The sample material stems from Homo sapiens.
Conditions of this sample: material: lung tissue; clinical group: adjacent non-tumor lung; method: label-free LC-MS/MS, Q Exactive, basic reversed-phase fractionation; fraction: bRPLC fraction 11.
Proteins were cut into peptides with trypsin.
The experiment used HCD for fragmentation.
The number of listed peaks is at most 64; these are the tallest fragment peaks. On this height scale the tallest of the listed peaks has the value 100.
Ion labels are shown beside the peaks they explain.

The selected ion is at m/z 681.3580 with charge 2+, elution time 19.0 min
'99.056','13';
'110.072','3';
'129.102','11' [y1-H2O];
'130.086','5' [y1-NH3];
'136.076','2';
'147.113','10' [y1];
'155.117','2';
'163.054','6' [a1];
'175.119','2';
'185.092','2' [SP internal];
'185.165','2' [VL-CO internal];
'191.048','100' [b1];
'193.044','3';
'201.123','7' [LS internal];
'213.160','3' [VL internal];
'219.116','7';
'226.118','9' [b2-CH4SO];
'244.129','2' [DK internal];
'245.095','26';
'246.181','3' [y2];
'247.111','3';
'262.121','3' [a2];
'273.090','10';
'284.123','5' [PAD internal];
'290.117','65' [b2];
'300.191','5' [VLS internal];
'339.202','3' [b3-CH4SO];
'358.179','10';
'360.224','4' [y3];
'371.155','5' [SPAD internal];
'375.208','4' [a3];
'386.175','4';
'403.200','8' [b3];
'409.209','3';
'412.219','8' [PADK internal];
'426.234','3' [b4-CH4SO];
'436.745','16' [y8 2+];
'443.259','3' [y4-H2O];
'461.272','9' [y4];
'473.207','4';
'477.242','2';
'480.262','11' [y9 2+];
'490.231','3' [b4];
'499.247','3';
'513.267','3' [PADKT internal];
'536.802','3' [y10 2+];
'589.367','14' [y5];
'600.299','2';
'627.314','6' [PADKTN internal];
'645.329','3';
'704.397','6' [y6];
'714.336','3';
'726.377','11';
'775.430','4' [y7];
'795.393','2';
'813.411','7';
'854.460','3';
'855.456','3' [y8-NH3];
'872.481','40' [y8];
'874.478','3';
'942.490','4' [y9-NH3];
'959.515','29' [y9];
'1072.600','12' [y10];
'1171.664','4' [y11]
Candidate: [+43.0058]-M[+15.9949]VLSPADKTNVK
Certainty: 99%
PTMs: carbamylation on the N-terminus and oxidation on M1
Elemental formula: C57H100N16O20S
Calculated monoisotopic mass: 1360.7021 Da
Matched intensity: 77%
Backbone bonds with an ion: 11 of 11
Protein match: Hemoglobin subunit alpha (HBA1, P69905)
Position in protein: 1-12
Measured neutral mass: 1360.701 Da